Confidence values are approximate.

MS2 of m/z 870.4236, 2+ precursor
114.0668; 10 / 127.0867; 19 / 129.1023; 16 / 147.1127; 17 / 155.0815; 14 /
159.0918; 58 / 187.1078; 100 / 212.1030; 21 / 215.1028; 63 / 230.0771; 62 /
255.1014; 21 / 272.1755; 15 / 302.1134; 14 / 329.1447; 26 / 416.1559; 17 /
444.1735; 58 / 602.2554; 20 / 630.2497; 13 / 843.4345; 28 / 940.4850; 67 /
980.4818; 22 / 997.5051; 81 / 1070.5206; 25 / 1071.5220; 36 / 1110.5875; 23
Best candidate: DVNDWIGPPNNNGVTK - 99%
Modified residues: none; Theoretical neutral mass: 1738.8275 Da; Bond coverage: 8 of 15; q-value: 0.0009; Measured neutral mass: 1738.833 Da; Order taken from the database: D1-V2, P9-T15
What each peak is:
127.0867,int(GP-CO)
129.1023,y1-H2O
147.1127,y1
155.0815,int(GP)
159.0918,Imm-W
187.1078,a2
212.1030,int(PN)
215.1028,b2
230.0771,int(ND)
302.1134,int(DW)
329.1447,b3
416.1559,int(NDW)
444.1735,b4
602.2554,a5
630.2497,b5
843.4345,y8
940.4850,y9
980.4818,y10-NH3
997.5051,y10
1110.5875,y11

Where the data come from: Derived from Rattus norvegicus. Recorded for this sample: method: nanoLC-MS/MS, data-dependent acquisition, label-free. The digesting enzyme was trypsin.